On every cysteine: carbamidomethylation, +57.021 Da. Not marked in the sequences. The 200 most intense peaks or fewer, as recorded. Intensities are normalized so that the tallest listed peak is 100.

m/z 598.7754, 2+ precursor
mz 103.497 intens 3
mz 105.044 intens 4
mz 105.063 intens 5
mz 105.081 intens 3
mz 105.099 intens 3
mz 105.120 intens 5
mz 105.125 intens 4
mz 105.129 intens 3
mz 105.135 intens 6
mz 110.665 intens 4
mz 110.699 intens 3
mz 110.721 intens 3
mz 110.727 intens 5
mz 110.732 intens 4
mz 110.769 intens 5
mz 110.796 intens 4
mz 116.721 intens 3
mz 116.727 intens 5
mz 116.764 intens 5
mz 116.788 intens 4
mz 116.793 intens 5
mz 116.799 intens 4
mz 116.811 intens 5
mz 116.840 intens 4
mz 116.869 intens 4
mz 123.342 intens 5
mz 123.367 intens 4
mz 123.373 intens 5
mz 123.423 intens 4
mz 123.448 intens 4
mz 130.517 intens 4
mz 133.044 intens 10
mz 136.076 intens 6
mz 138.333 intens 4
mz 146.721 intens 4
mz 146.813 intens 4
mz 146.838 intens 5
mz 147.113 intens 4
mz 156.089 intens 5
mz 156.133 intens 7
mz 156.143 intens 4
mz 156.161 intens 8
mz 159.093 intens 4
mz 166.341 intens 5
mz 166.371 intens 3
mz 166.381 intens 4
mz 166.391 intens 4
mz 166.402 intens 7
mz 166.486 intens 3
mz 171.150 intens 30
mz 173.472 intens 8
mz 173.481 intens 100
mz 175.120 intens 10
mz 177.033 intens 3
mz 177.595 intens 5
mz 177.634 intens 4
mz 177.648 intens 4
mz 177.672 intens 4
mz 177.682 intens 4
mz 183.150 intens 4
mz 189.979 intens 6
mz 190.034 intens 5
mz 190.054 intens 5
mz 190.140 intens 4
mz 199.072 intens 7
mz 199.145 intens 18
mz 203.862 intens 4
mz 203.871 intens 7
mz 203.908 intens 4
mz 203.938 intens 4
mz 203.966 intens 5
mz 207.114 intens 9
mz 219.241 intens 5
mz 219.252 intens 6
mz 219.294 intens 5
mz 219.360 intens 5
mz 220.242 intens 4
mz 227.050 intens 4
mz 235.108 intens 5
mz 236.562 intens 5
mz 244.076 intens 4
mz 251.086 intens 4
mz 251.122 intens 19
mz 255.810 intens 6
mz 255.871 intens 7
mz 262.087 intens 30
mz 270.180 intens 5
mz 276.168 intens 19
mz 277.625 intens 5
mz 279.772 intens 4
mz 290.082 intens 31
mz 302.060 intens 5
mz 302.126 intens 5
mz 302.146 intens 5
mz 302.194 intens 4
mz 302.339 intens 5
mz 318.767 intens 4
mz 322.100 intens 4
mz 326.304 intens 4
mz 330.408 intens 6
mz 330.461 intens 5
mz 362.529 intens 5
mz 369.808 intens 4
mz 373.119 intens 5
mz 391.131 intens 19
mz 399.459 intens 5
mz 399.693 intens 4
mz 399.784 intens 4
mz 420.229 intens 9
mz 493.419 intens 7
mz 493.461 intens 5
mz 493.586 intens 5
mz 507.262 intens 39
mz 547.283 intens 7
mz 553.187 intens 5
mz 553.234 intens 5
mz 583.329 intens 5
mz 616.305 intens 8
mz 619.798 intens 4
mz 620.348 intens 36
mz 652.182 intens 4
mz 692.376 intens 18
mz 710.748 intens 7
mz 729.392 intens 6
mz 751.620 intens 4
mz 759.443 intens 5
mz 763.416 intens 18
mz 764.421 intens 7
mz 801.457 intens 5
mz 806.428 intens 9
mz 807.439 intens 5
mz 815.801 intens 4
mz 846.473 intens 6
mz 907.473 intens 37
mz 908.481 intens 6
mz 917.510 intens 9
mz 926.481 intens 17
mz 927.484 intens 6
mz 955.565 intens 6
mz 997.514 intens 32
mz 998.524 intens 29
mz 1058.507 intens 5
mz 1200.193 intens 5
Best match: CETWLSCLK
Confidence: 99%
Modified residues: only the fixed ones | Calculated mass: 1195.5366 Da | Mass error: -0.3 ppm | Bond coverage: 6 of 8 | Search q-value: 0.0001 | Observed mass: 1195.536 Da | Residues the ladder does not order: C1-E2, C7-L8
Fragment annotation: 133.044 a1+, 147.113 y1+, 159.093 Imm-W, 262.087 a2+, 290.082 b2+, 373.119 b3-H2O+, 391.131 b3+, 420.229 y3+, 507.262 y4+, 620.348 y5+, 806.428 y6+, 907.473 y7+, 908.481 y7+ isotope
Likely co-fragmented peptide: VVAYAAAFLDR (2+), giving 175.120 y1+, 199.145 b2+, 270.180 b3+, 692.376 y6+, 763.416 y7+, 926.481 y8+, 997.514 y9+

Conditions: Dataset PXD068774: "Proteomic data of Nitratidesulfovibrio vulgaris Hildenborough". Material from Nitratidesulfovibrio vulgaris str. Hildenborough was analysed. Sample conditions: strain: Hildenborough DSM 644; material: whole cell pellet; treatment: no sulfamethoxazole; dose: 0 µM; medium: hydrogen, acetate, sulfate; time: day 31, late stationary phase; extract: tryptic digest of crude extract. Digestion was done with trypsin. Mass spectrometer Orbitrap Fusion, fragmentation HCD.